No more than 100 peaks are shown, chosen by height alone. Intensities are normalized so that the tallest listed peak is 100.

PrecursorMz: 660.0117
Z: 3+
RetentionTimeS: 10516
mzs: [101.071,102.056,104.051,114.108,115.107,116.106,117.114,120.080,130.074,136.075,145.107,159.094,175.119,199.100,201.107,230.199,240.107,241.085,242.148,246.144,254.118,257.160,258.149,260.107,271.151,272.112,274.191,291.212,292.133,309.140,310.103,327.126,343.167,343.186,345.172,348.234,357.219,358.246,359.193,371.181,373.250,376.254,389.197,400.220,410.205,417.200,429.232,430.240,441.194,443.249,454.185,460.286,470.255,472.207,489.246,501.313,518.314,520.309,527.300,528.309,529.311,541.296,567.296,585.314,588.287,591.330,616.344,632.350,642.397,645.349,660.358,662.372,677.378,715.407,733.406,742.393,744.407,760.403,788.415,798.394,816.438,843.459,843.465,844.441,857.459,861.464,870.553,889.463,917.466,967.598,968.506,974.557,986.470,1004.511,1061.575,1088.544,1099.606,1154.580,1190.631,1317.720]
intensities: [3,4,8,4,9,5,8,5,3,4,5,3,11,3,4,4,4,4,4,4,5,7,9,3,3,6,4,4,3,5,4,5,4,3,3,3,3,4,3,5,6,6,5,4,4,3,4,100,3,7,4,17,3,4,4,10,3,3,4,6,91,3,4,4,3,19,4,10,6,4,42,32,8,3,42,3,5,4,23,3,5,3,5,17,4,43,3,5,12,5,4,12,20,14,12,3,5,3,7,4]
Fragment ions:
| m/z | ion |
|---|---|
| 430.240 | b3 |
| 529.311 | b4 |
| 861.464 | y8 |
| 733.406 | y7 |
| 662.372 | y6 |
| 788.415 | b6 |
| 986.470 | b8-18 |
| 591.330 | y5 |
| 844.441 | y8-17 |
| 460.286 | y4 |
| 917.466 | b7 |
| 974.557 | y9 |
| 1061.575 | y10 |
| 175.119 | y1 |
| 115.107 | tag reporter |
| 117.114 | tag reporter |
| 104.051 | imm. M |
| 257.160 | y2-17 |
| 1190.631 | y11 |
| 373.250 | y3 |
| 116.106 | tag reporter |
| 889.463 | a7 |
| 114.108 | tag reporter |
| 230.199 | a1 |
| 274.191 | y2 |
| 645.349 | y6-17 |
| 102.056 | imm. E |
| 400.220 | SIQA internal |
| 843.459 | y8-18 |
| 260.107 | MQ internal |
| 101.071 | imm. Q |
| 715.407 | y7-18 |
Likeliest peptide: [+144.1021]-LGDVMQESIQAAMSVVR, 0.99
Chemical formula: C80[13C]3H144N23[15N]O27S2
Monoisotopic mass: 1977.0145 Da
Mass error: -0.6 ppm
Explained intensity: 61%
Bond coverage: 13 of 16
Protein match: Lon protease (lon, A0A2W1KHP4)
Protein positions: 637-653
Order not fixed by the main ion series: L1-D3, M5-Q6

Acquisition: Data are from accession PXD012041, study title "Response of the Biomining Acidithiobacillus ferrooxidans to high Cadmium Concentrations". The origin of the sample is Acidithiobacillus ferrooxidans ATCC 53993. Conditions of this sample: strain: ATCC 53993; material: cells; itraq mix: control (114), adapted to 100 mM CdSO4 (115), 60 min shock in 75 mM CdSO4 (116). Protease: trypsin. Acquired on TripleTOF 5600.